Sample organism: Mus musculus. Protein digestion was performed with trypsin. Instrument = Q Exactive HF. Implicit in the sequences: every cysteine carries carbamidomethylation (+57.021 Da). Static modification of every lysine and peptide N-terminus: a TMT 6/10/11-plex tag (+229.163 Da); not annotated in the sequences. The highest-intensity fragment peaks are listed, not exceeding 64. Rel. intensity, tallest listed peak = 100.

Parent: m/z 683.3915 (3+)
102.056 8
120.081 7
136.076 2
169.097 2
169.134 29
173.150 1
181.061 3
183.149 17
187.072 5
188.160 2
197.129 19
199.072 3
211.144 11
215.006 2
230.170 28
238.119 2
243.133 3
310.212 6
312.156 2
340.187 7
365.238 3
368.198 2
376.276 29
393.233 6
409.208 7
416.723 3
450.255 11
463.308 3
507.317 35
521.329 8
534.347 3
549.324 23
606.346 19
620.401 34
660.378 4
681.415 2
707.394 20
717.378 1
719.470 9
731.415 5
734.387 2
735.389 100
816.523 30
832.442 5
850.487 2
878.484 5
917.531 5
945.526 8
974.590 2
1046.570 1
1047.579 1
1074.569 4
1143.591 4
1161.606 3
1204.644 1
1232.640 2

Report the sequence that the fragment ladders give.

The precursor m/z of 683.3915 at charge 3+ translates to a neutral mass of 2047.153 Da.

y-ion series, C-terminus onward, starting at 19.018 (water plus a proton):
y1 376.276: +357.258 = K(+229.16)
y2 507.317: +131.041 = M
y3 620.401: +113.084 = L/I
y4 719.470: +99.069 = V
y5 816.523: +97.053 = P
y7 974.590: +158.067 = tentatively A + S, or G + T, order unknown
Subtract the last y ion from the whole peptide (MH+): 1073.57 = an unread stretch

b ladder as read from the N-terminus, with a proton (1.007) as the base:
b1 393.233: +392.226 = Y with the terminal +229.16
b2 450.255: +57.022 = G
b3 549.324: +99.069 = V
b4 606.346: +57.022 = G
b5 735.389: +129.043 = E
b6 832.442: +97.053 = P
b7 945.526: +113.084 = L/I
b8 1074.569: +129.043 = E
b9 1161.606: +87.037 = S
b10 1232.640: +71.034 = A

So the match is YGVGEPLESAPVLMK, and its mass works out to 2047.143 Da. The steps do not tell L from I, so the letters chosen there are not shown by the ladders.

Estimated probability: 99%
Matched peaks:
376.276  y1
507.317  y2
620.401  y3
719.470  y4
816.523  y5
974.590  y7
393.233  b1
450.255  b2
549.324  b3
606.346  b4
735.389  b5
832.442  b6
945.526  b7
1074.569  b8
1161.606  b9
1232.640  b10
717.378  b5-H2O
1143.591  b9-H2O
365.238  a1
521.329  a3
707.394  a5
917.531  a7
1046.570  a8
1204.644  a10
169.097  int AP
169.134  int PV-CO
183.149  int PL-CO
187.072  int GE
197.129  int PV
211.144  int PL
243.133  int LE
310.212  int PVL
340.187  int EPL
102.056  imm. E
136.076  imm. Y
230.170  intact tag
1047.579  a8 iso1